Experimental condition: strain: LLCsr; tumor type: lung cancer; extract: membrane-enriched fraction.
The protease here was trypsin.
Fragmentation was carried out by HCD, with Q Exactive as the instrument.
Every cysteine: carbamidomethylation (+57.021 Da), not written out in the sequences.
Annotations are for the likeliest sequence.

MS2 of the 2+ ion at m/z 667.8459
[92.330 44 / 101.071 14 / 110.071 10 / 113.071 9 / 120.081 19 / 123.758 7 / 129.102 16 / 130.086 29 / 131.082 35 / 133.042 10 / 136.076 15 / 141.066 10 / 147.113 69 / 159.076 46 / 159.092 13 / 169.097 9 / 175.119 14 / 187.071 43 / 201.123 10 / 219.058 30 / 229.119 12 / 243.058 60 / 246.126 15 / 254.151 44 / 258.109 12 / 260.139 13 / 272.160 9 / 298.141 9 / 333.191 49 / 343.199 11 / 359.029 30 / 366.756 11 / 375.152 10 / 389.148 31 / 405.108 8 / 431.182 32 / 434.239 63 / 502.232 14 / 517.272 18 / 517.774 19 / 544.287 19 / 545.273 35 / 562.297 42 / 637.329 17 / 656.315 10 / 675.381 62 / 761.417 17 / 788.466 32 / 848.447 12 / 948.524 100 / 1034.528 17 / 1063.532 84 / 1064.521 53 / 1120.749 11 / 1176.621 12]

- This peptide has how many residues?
  Length: 11 residues.

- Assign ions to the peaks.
  y1+ 147.113; y2+ 333.191; y3+ 434.239; y4+ 562.297; y5+ 675.381; y6+ 788.466; y8+ 1063.532; y9+ 1176.621; b2+ 159.076; b3+ 272.160; y1-H2O+ 129.102; y1-NH3+ 130.086; y4-H2O+ 544.287; y4-NH3+ 545.273; b2-H2O+ 141.066; b3-H2O+ 254.151; a2+ 131.082; internal LD-CO 201.123; internal LD 229.119; internal LQT 343.199; internal LDC 389.148; internal LDCL 502.232; immonium Q 101.071; immonium C(cam) 133.042; immonium W 159.092

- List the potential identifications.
  GTLDCLLQTWK (high, 99%)